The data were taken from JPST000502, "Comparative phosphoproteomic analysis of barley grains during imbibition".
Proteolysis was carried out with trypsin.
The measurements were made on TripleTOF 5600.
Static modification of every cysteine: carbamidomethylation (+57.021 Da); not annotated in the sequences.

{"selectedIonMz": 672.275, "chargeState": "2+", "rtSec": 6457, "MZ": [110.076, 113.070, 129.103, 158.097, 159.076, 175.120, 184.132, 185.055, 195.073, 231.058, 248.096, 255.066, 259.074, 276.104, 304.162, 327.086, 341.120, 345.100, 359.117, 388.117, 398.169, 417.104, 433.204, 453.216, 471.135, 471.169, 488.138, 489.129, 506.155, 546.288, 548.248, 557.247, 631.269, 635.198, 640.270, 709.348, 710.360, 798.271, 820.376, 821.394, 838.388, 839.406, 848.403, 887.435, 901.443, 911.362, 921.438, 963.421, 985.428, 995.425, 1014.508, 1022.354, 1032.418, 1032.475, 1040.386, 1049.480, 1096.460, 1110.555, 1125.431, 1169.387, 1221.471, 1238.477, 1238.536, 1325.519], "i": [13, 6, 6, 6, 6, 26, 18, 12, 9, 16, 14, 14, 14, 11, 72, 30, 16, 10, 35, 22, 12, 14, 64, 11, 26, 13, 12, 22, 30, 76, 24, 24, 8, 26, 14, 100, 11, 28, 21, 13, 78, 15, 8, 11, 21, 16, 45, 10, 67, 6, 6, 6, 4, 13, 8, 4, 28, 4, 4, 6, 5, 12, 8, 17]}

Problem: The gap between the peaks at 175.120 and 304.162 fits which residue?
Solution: Taking the difference yields 129.042, in agreement with glutamate (E), residue mass 129.043.

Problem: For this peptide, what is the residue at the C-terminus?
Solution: Arginine, R.

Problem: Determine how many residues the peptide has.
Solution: Residues: 10.

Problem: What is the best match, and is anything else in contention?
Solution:
1. DDQM[+15.9949]EYLEER 99%

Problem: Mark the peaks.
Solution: y5 (709.348) | y6 (838.388) | y4 (546.288) | y2 (304.162) | y7 (985.428) | y3 (433.204) | b3 (359.117) | b4 (506.155) | y8-NH3 (1096.460) | b5 (635.198) | y1 (175.120) | y8++ (557.247) | y8-H2O++ (548.248) | b4-NH3 (489.129) | y6-H2O (820.376) | b2 (231.058) | internal QM[+15.9949] (276.104) | b8 (1040.386)

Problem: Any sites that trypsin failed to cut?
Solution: There are none.

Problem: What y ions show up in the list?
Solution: y1, y2, y3, y4, y5, y6, y7 and y8.

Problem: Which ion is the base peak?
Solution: That's y5 at m/z 709.348, in other words the last 5 residues (YLEER), charge 1+.